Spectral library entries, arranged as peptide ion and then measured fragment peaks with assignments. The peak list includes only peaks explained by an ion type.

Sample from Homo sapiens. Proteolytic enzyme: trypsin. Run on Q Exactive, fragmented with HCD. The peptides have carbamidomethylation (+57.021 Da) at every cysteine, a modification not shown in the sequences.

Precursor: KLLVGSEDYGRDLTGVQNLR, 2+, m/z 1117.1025
175.119	23	y1+
288.202	3	y2+
355.270	4	b3+
454.337	7	b4+
530.304	3	y4+
686.393	4	y6+
696.371	49	y12++
727.432	6	b7+
753.885	9	y13++
787.439	5	y7+
842.460	49	b8+
890.429	4	y16++
900.523	38	y8+
996.508	3	y18++
997.533	4	y9-H2O+
998.518	5	y9-NH3+
1015.550	9	y9+
1030.039	4	b19++
1030.540	7	b19++ isotope
1108.092	47	p-H2O++
1108.589	100	p-NH3++
1218.644	5	b11+
1333.673	30	b12+
1373.719	3	y12-H2O+
1374.714	6	y12-NH3+
1391.737	36	y12+
1489.736	3	y13-NH3+
1506.762	4	y13+
1762.827	6	y16-NH3+
2059.077	5	b19+
Match confidence: 0.99